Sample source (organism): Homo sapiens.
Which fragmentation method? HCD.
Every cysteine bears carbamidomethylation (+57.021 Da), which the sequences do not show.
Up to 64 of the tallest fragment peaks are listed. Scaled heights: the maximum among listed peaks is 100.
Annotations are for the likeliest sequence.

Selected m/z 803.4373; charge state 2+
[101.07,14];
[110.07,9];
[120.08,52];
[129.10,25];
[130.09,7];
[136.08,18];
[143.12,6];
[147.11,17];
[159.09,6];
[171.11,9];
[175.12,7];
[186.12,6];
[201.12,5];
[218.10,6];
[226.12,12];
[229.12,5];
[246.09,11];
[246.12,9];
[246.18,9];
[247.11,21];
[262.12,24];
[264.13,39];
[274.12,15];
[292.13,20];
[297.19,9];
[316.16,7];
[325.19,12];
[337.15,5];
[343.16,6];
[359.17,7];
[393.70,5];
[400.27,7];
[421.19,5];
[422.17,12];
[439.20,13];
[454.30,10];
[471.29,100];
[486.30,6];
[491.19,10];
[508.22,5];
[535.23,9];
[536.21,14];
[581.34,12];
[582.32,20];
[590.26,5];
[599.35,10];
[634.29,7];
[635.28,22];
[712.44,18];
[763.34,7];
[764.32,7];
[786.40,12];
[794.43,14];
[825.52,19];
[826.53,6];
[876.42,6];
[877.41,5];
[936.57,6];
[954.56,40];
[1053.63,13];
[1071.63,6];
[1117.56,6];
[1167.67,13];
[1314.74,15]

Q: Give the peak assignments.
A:
a1 101.07
imm F 120.08
y1-H2O 129.10
y1-NH3 130.09
imm Y 136.08
internal AV-CO 143.12
y1 147.11
internal AV 171.11
internal VE-CO 201.12
internal QP 226.12
internal VE 229.12
y2 246.18
internal FN 262.12
a2 264.13
b2-H2O 274.12
b2 292.13
internal PGAV 325.19
internal NVE 343.16
b3-H2O 421.19
b3-NH3 422.17
b3 439.20
y5 471.29
b4-H2O 535.23
b4-NH3 536.21
y6-NH3 582.32
y6 599.35
b5-H2O 634.29
b5-NH3 635.28
y7 712.44
b6-H2O 763.34
b6-NH3 764.32
p-H2O++ 794.43
y8 825.52
b7-H2O 876.42
b7-NH3 877.41
y9 954.56
y10 1053.63
b9-H2O 1117.56
y11 1167.67
y12 1314.74

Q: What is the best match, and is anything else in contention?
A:
  QYFNVELIQPGAVK	confident

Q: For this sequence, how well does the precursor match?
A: Compared with the calculated m/z (803.4354), the error amounts to +2.4 ppm.